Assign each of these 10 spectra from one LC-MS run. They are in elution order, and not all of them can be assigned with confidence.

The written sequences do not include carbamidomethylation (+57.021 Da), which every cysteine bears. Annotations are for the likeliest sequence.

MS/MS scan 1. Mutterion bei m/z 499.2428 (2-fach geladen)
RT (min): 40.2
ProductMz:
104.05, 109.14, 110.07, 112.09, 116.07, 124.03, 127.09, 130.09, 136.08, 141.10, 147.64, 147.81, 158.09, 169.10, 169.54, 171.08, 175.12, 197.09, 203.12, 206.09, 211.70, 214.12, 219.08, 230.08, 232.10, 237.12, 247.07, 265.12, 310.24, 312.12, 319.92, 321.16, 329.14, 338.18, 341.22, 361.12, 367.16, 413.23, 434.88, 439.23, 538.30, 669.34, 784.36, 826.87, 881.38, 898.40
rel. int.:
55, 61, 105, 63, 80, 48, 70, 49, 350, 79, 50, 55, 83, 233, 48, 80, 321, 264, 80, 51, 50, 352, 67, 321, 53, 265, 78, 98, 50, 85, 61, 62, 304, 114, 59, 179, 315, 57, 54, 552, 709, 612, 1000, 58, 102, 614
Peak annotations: 175.12 is y1+ +R; 338.18 is y2+ +Y; 439.23 is y3+ +T; 538.30 is y4+ +V; 669.34 is y5+ +M; 784.36 is y6+ +D; 898.40 is y7+ +N; 214.12 is b2+ +VN; 329.14 is b3+ +D; 158.09 is y1-NH3+; 321.16 is y2-NH3+; 881.38 is y7-NH3+; 197.09 is b2-NH3+; 312.12 is b3-NH3+; 219.08 is int(DM-CO); 230.08 is int(ND); 237.12 is int(TY-CO); 247.07 is int(DM); 265.12 is int(TY); 361.12 is int(NDM); 104.05 is imm(M); 112.09 is imm(R-NH3); 136.08 is imm(Y)
Peptide call: VNDMVTYR
Chance of being right: 99%
Close rivals: none close
Mods: none | Theoretical neutral mass: 996.4699 Da | Mass error: +1.2 ppm | Observed mass: 996.471 Da | Cleavage: one end was not made by the enzyme

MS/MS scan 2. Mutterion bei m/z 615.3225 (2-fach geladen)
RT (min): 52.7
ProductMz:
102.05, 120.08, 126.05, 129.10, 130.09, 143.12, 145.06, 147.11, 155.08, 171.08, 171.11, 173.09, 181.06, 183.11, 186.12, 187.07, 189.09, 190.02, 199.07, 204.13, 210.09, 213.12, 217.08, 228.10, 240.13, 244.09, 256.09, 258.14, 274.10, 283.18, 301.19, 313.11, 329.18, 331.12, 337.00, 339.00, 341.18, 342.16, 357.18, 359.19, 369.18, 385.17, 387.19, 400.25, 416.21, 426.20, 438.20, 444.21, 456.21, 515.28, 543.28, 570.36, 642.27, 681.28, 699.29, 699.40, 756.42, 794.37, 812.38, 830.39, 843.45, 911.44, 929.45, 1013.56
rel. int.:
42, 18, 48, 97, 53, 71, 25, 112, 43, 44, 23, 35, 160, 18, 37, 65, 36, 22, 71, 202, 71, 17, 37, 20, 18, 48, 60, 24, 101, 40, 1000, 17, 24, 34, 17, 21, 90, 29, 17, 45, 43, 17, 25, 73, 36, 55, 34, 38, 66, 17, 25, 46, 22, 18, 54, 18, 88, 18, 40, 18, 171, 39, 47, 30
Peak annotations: 147.11 is y1+ +K; 204.13 is y2+ +G; 301.19 is y3+ +P; 400.25 is y4+ +V; 570.36 is y6+ +GL; 699.40 is y7+ +E; 756.42 is y8+ +G; 843.45 is y9+ +S; 1013.56 is y11+ +GL; 217.08 is b2+ +ES; 274.10 is b3+ +G; 387.19 is b4+ +L; 830.39 is b9+; 929.45 is b10+ +V; 129.10 is y1-H2O+; 130.09 is y1-NH3+; 186.12 is y2-H2O+; 283.18 is y3-H2O+; 199.07 is b2-H2O+; 256.09 is b3-H2O+; 369.18 is b4-H2O+; 456.21 is b5-H2O+; 642.27 is b7-H2O+; 699.29 is b8-H2O+; 812.38 is b9-H2O+; 911.44 is b10-H2O+; 102.05 is a1+; 189.09 is a2+; 359.19 is a4+; 143.12 is int(GL-CO); 145.06 is int(SG); 155.08 is int(PG); 171.11 is int(GL); 187.07 is int(GE); 240.13 is int(SGL-H2O); 244.09 is int(GEG); 258.14 is int(SGL); 331.12 is int(SGEG); 357.18 is int(GEGL)
Peptide call: ESGLSGEGLVPGK
Chance of being right: 99%
Close rivals: none close
Mods: none | Theoretical neutral mass: 1228.6299 Da | Mass error: +0.4 ppm | Protein: Galectin (Bma-lec-2, A0A0H5S1P8) | Observed mass: 1228.630 Da | Cleavage: one end was not made by the enzyme

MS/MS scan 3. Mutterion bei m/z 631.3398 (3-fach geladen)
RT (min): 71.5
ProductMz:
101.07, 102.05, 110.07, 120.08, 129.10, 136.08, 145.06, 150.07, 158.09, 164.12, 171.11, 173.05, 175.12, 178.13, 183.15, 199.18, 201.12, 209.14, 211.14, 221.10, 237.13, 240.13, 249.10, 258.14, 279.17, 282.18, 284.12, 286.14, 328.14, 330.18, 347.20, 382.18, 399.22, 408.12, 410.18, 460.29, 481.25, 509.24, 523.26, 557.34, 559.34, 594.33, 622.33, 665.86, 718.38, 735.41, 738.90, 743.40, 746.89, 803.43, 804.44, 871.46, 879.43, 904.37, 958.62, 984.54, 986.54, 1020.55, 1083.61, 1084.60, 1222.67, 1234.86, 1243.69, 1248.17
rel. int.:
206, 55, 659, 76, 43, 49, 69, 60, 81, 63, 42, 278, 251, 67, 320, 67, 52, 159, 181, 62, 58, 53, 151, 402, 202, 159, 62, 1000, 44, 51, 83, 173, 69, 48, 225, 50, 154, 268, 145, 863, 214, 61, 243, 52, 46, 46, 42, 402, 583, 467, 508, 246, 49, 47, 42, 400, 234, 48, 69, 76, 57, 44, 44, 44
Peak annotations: 175.12 is y1+ +R; 347.20 is y3+ +AT; 460.29 is y4+ +I; 557.34 is y5+ +P; 279.17 is y5++; 743.40 is y7+ +GE; 871.46 is y8+ +Q; 984.54 is y9+ +L; 1083.61 is y10+ +V; 718.38 is y13++ +SQH; 746.89 is y14++ +G; 803.43 is y15++ +L; 173.05 is b2+ +DG; 286.14 is b3+ +L; 399.22 is b4+ +L; 1020.55 is b10+; 158.09 is y1-NH3+; 330.18 is y3-NH3+; 665.86 is y12-H2O++; 145.06 is a2+; 258.14 is a3+; 171.11 is int(GL); 183.15 is int(PI-CO); 209.14 is int(HV-CO); 211.14 is int(PI); 237.13 is int(HV); 282.18 is int(PIA); 284.12 is int(GEP); 410.18 is int(GSQH); 101.07 is imm(Q); 102.05 is imm(E); 110.07 is imm(H)
Peptide call: DGLLGSQHVLQGEPIATR as its M+1 isotope
Chance of being right: 99%
Close rivals: none close
Mods: none | Theoretical neutral mass: 1889.9959 Da | Observed mass: 1890.998 Da (M+1 peak)

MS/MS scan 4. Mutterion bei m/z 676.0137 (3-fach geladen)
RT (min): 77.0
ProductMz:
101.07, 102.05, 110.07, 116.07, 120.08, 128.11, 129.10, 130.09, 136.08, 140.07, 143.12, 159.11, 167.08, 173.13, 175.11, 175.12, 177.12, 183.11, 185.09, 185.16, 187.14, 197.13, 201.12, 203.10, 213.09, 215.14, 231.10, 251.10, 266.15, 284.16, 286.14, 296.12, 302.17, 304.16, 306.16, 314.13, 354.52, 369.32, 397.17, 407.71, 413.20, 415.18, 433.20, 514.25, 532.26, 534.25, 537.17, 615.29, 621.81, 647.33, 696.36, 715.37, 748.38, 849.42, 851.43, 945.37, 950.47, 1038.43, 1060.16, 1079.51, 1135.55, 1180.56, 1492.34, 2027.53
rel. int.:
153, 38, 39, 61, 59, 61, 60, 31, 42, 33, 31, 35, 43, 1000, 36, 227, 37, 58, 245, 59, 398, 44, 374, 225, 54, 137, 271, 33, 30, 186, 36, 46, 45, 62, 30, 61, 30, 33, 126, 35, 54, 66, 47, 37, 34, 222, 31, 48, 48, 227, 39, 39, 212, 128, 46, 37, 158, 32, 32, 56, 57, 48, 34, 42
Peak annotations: 175.12 is y1+ +R; 304.16 is y2+ +E; 433.20 is y3+ +E; 534.25 is y4+ +T; 647.33 is y5+ +I; 748.38 is y6+ +T; 849.42 is y7+ +T; 950.47 is y8+ +T; 1079.51 is y9+ +E; 1180.56 is y10+ +T; 201.12 is b2+ +TV; 302.17 is b3+ +T; 532.26 is b5+ +ET; 183.11 is b2-H2O+; 284.16 is b3-H2O+; 413.20 is b4-H2O+; 514.25 is b5-H2O+; 615.29 is b6-H2O+; 173.13 is a2+; 175.11 is int(TT-CO); 185.09 is int(TT-H2O); 187.14 is int(IT-CO); 197.13 is int(IT-H2O); 203.10 is int(TT); 213.09 is int(TE-H2O); 215.14 is int(IT); 231.10 is int(TE); 102.05 is imm(E)
Peptide call: TVTETTVITETTTITEER as its M+1 isotope
Chance of being right: 99%
Close rivals: none close
Mods: none | Theoretical neutral mass: 2024.0161 Da | Observed mass: 2025.019 Da (M+1 peak)

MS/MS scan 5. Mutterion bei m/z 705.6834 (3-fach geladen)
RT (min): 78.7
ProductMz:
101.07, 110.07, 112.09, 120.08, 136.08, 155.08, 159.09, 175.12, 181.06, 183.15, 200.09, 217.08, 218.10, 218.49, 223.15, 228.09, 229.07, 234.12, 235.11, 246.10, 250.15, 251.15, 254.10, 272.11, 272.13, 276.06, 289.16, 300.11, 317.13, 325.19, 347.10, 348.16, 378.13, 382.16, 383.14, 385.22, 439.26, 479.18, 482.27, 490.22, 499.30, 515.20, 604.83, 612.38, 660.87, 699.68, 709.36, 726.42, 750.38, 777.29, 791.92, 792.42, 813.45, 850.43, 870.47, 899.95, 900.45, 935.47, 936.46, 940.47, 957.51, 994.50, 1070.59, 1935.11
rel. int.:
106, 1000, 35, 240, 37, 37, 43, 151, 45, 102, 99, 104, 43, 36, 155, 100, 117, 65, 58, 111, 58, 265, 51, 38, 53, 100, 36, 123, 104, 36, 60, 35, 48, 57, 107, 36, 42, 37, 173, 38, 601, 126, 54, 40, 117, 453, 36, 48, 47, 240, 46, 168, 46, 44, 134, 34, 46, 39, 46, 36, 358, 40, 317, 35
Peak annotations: 175.12 is y1+ +R; 289.16 is y2+ +N; 499.30 is y4+ +PI; 250.15 is y4++; 612.38 is y5+ +I; 726.42 is y6+ +N; 813.45 is y7+ +S; 870.47 is y8+ +G; 957.51 is y9+ +S; 1070.59 is y10+ +L; 660.87 is y12++ +IH; 791.92 is y14++ +FD; 899.95 is y16++ +TD; 935.47 is y17++ +A; 272.13 is y2-NH3+; 385.22 is y3-NH3+; 482.27 is y4-NH3+; 940.47 is y9-NH3+; 101.07 is a1+; 217.08 is int(TD); 223.15 is int(IH-CO); 251.15 is int(IH); 325.19 is int(NIP); 378.13 is int(DFD); 479.18 is int(TDFD); 110.07 is imm(H); 112.09 is imm(R-NH3); 120.08 is imm(F); 792.42 is y14++ 13C; 900.45 is y16++ 13C
Peptide call: QN[Deamidated]ATDFDIHLSGSNIPINR as its M+2 isotope
Chance of being right: 75%
Close rivals: Q[Deamidated]NATDFDIHLSGSNIPINR as its M+2 isotope (prob. 15%)
Protein: Glutathione S-transferase omega (Bm17385, A0A0H5SC56) | Observed mass: 2114.028 Da (M+2 peak)

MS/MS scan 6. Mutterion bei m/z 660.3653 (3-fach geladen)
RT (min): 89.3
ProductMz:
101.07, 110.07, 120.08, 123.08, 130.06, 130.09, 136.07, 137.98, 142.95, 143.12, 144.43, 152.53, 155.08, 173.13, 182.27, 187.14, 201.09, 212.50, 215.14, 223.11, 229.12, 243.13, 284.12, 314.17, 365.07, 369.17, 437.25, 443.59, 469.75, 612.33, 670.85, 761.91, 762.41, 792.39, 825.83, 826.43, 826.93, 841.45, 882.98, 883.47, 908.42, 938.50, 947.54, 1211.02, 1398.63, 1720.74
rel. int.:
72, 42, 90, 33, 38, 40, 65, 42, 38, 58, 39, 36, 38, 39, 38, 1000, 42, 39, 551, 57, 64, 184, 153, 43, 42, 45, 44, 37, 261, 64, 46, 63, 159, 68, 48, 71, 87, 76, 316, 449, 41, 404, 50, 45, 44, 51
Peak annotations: 841.45 is y7+; 938.50 is y8+ +P; 469.75 is y8++; 612.33 is y11++ +SVV; 761.91 is y14++ +ALD; 826.43 is y15++ +E; 882.98 is y16++ +L; 215.14 is b2+ +TL; 130.09 is y1-NH3+; 187.14 is a2+; 201.09 is int(EA); 229.12 is int(LD); 243.13 is int(LE); 314.17 is int(LEA); 101.07 is imm(Q); 826.93 is y15++ 13C; 883.47 is y16++ 13C
Peptide call: TLLEALDSVVPPQRPTDK
Chance of being right: 90%
Close rivals: none close
Mods: none | Theoretical neutral mass: 1978.0735 Da | Mass error: +0.3 ppm | Protein: Elongation factor 1-alpha (Bm5196, A0A0K0JHW8) | Observed mass: 1978.074 Da

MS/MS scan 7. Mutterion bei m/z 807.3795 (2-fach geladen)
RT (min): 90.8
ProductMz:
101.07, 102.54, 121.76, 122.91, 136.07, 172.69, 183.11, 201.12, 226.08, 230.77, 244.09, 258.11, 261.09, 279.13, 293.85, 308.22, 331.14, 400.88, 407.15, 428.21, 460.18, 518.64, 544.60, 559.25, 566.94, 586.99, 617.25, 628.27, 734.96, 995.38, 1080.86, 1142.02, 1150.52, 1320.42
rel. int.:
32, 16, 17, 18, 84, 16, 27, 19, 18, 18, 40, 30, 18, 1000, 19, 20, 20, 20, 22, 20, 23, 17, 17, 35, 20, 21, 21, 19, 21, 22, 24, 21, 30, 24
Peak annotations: 279.13 is y2+ +PY; 331.14 is b3+ +MAQ; 460.18 is b4+ +E; 559.25 is b5+ +V; 183.11 is int(IS-H2O); 201.12 is int(IS); 226.08 is int(NE-H2O); 244.09 is int(NE); 258.11 is int(QE); 101.07 is imm(Q); 136.07 is imm(Y)
Peptide call: MAQEVYNEAISVPY
Chance of being right: 60%
Close rivals: something unlisted (prob. 40%)
Observed mass: 1612.744 Da

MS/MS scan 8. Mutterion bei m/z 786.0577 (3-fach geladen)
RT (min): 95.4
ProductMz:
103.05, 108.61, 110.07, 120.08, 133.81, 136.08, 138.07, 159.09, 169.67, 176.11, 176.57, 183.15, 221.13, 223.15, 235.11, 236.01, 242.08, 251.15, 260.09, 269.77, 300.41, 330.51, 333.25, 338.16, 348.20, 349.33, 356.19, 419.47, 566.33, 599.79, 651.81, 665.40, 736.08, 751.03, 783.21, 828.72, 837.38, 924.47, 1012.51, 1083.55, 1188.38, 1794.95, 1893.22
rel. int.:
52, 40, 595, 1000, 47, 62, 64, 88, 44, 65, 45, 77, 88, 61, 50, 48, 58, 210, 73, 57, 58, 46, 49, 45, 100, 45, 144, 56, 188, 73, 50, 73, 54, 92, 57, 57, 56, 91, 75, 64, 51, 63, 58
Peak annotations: 356.19 is y3+ +HIS; 566.33 is y5+ +PL; 665.40 is y6+ +V; 924.47 is y9+ +GSD; 1012.51 is b9+; 1083.55 is b10+ +A; 599.79 is b11++ +D; 837.38 is b16-H2O++; 221.13 is a2+; 223.15 is int(LH-CO); 235.11 is int(FS); 242.08 is int(GSD-H2O); 251.15 is int(LH); 260.09 is int(GSD); 348.20 is int(PLH); 110.07 is imm(H); 120.08 is imm(F)
Peptide call: FTINLHNTAADFSGSDVPLHIS
Chance of being right: 90%
Close rivals: none close
Mods: none | Theoretical neutral mass: 2355.1495 Da | Mass error: +0.7 ppm | Observed mass: 2355.151 Da | Cleavage: one end was not made by the enzyme

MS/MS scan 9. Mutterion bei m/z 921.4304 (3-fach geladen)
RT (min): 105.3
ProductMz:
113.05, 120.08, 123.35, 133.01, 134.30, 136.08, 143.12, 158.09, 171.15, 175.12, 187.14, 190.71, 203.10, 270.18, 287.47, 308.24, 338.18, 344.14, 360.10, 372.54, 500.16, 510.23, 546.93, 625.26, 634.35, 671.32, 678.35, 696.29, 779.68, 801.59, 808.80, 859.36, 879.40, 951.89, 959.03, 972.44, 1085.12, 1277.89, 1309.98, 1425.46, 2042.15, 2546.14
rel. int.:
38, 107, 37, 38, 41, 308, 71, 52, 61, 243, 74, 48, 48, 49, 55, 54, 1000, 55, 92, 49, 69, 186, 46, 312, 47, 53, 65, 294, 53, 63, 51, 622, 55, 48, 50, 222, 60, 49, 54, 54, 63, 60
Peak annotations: 175.12 is y1+ +R; 338.18 is y2+ +Y; 510.23 is y4+ +GD; 625.26 is y5+ +N[Deamidated]; 696.29 is y6+ +A; 859.36 is y7+ +Y; 972.44 is y8+ +I; 203.10 is b2+ +TT; 158.09 is y1-NH3+; 270.18 is int(GIV); 344.14 is int(VDE); 360.10 is int(DED); 120.08 is imm(F); 136.08 is imm(Y)
Peptide call: TTGFEGIAQGIVVDEDGTIYAN[Deamidated]GDYR
Chance of being right: 90%
Close rivals: none close
Mods: deamidation on N22 | Theoretical neutral mass: 2761.2719 Da | Mass error: -0.9 ppm | Observed mass: 2761.269 Da

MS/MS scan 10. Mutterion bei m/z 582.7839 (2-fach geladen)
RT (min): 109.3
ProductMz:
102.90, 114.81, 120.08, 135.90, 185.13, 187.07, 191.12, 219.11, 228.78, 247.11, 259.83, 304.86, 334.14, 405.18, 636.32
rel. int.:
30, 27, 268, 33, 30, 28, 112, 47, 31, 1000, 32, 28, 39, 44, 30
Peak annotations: 247.11 is y2+ +PM; 219.11 is b2+ +AF; 405.18 is b4+ +AD; 191.12 is a2+; 185.13 is int(AL); 187.07 is int(AD); 334.14 is int(FAD); 120.08 is imm(F)
Peptide call: AFADALESIPM
Chance of being right: 65%
Close rivals: something unlisted (prob. 35%)
Observed mass: 1163.553 Da

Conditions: The sample under study is from Brugia malayi. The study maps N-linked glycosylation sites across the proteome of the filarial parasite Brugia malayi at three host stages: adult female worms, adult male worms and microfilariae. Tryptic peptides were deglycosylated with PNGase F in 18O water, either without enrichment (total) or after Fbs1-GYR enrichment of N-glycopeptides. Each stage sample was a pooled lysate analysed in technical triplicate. Experimental condition: material: whole worms; time: adult female; treatment: PNGase F deglycosylation in 18O water; extract: total tryptic peptides (no enrichment). Proteolytic enzyme: trypsin. Acquisition: HCD on Q Exactive.